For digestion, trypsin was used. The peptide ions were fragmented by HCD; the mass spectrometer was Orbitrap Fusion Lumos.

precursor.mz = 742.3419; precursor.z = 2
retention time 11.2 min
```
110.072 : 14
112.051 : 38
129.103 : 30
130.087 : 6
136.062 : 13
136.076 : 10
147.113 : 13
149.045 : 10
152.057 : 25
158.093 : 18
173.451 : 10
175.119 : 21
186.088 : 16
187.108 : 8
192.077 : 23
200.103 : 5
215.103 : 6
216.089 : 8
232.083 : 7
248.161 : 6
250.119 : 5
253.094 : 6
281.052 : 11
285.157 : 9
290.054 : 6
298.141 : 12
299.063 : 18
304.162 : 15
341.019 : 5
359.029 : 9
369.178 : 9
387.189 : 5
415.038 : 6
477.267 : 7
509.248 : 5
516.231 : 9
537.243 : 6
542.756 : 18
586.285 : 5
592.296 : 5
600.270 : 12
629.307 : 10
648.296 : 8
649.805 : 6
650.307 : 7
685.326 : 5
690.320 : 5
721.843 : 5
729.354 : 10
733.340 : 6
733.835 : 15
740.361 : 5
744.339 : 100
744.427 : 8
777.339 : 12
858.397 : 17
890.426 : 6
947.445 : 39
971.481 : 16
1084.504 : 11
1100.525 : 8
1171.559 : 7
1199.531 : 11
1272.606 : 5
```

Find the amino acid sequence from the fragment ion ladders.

From precursor m/z 742.3419 and charge 2+, the neutral mass comes to 1482.669 Da.

y-ion ladder, read starting at the C-terminus, from H2O plus a proton (19.018):
y1 175.119: +156.101 = R
y2 304.162: +129.043 = E
y ion 648.296: +344.134 = unidentified residues
y ion 777.339: +129.043 = E
y ion 890.426: +113.087 = L/I
y ion 947.445: +57.019 = G
y ion 1084.504: +137.059 = H
y ion 1199.531: +115.027 = D
The last y ion falls 284.15 short of MH+, which corresponds to a gap consistent with F + H, or Q + R

b ladder (N-terminus first), start = proton (1.007):
b2 186.088: +185.081 = a gap consistent with A + N, or G + Q
b3 285.157: +99.069 = V
b5 537.243: +252.086 = a gap consistent with D + H

Reading, N- to C-terminus: <185.081>VDHGLE<344.134>ER (unresolved stretches are given as masses). L = Leu or Ile.

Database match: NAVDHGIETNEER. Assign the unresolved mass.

185.081: NA, 185.080 by calculation
344.134: TNE, 344.133 by calculation
The peptide's calculated mass is 1482.670 Da.

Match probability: 99%
Annotation: immonium H = 110.07, a2 = 158.09, y1 = 175.12, b2 = 186.09, b3 = 285.16, y2 = 304.16, a5 = 509.25, b5 = 537.24, y9²⁺ = 542.76, y10²⁺ = 600.27, y5 = 648.30, y11²⁺ = 649.81, y11²⁺ 13C = 650.31, y12²⁺ = 685.33, b7-NH3 = 690.32, p-H2O²⁺ = 733.34, p-NH3²⁺ = 733.84, y6 = 777.34, y7 = 890.43, y8 = 947.45, y9 = 1084.50, y10 = 1199.53